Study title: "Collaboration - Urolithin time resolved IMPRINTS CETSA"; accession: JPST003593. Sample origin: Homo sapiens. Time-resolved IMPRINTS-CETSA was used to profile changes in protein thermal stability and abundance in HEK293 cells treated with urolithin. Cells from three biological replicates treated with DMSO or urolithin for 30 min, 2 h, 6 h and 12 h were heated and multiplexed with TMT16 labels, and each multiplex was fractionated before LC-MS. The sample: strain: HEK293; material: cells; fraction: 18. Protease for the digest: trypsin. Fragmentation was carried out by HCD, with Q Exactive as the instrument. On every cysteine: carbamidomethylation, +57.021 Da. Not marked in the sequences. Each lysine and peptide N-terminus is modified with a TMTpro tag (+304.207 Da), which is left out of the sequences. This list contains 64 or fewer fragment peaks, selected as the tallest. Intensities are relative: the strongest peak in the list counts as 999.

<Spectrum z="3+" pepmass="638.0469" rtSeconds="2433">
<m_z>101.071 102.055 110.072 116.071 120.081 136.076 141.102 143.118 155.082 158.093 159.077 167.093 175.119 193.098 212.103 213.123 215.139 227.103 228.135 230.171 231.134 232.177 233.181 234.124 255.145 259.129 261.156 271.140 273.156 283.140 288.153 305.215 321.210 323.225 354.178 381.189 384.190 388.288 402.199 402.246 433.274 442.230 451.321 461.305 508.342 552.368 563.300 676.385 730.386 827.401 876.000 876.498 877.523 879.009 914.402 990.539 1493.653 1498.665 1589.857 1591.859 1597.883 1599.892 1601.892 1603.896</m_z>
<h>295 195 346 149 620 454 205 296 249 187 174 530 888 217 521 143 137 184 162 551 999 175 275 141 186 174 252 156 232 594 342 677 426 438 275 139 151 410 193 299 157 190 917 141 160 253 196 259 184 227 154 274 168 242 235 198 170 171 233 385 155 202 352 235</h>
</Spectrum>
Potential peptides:
1. QGKLFGAAEVQR (90%)
Chemical formula: C73[13C]14H144N20[15N]4O23
Theoretical neutral mass: 1911.1187 Da
Mass error: +0.1 ppm
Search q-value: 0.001
Measured neutral mass: 1911.119 Da
Order not fixed by the main ion series: G2-K3, L4-F5, G6-E9, V10-Q11
Explained peaks:
| m/z | ion |
|---|---|
| 175.119 | y1 |
| 402.246 | y3 |
| 730.386 | y7 |
| 990.539 | y9 |
| 433.274 | b1 |
| 158.093 | y1-NH3 |
| 101.071 | immonium Q |
| 102.055 | immonium E |
| 120.081 | immonium F |
| 305.215 | cleaved tag |